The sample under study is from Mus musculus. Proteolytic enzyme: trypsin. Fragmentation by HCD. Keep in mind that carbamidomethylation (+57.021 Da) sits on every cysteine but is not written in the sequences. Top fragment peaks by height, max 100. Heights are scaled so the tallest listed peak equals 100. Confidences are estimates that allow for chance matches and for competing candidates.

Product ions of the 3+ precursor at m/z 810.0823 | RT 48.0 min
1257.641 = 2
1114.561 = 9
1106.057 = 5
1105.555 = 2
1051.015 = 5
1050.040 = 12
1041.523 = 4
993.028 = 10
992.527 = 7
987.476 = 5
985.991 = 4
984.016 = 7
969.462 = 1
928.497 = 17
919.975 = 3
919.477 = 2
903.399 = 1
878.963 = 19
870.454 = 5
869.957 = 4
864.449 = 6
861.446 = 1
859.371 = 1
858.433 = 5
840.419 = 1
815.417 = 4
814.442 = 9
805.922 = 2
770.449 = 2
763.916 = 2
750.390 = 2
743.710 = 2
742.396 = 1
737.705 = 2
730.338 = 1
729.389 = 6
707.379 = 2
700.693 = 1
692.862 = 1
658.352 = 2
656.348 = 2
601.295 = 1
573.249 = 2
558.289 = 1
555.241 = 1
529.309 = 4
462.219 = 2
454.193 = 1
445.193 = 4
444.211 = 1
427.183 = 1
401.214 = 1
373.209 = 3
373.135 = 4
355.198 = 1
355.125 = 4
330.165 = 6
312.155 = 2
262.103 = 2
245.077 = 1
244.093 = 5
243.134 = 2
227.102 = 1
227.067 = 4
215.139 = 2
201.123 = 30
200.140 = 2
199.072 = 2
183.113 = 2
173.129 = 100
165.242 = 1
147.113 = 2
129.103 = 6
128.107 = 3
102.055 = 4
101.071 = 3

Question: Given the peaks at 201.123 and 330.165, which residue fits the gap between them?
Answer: The residue mass of glutamate (E) is 129.043, which matches the gap of 129.042.

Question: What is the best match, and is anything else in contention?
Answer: SLEDQVETLRAAKEEAERPEK
Posterior probability: 0.99

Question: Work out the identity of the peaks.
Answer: 101.071 = immonium Q, 102.055 = immonium E, 129.103 = y1-H2O, 147.113 = y1, 173.129 = a2, 183.113 = b2-H2O, 200.140 = int. AK, 201.123 = b2, 215.139 = int. TL, 227.067 = int. ED-H2O, 227.102 = int. PE, 243.134 = int. LE, 244.093 = int. DQ, 245.077 = int. ED, 312.155 = b3-H2O, 330.165 = b3, 355.125 = int. EDQ-H2O, 355.198 = y3-H2O, 373.135 = int. EDQ, 373.209 = y3, 427.183 = b4-H2O, 445.193 = b4, 529.309 = y4, 555.241 = b5-H2O, 558.289 = y9^2, 573.249 = b5, 658.352 = y5, 707.379 = y12^2, 729.389 = y6, 763.916 = y13^2, 805.922 = y14-NH3^2, 814.442 = y14^2, 840.419 = y7-H2O, 858.433 = y7, 869.957 = y15-H2O^2, 870.454 = y15-NH3^2, 878.963 = y15^2, 928.497 = y16^2, 969.462 = y8-H2O, 984.016 = y17-NH3^2, 987.476 = y8, 992.527 = y17^2, 993.028 = y17^2 isotope, 1041.523 = y18-NH3^2, 1050.040 = y18^2, 1105.555 = y19-H2O^2, 1106.057 = y19-NH3^2, 1114.561 = y19^2, 1257.641 = y11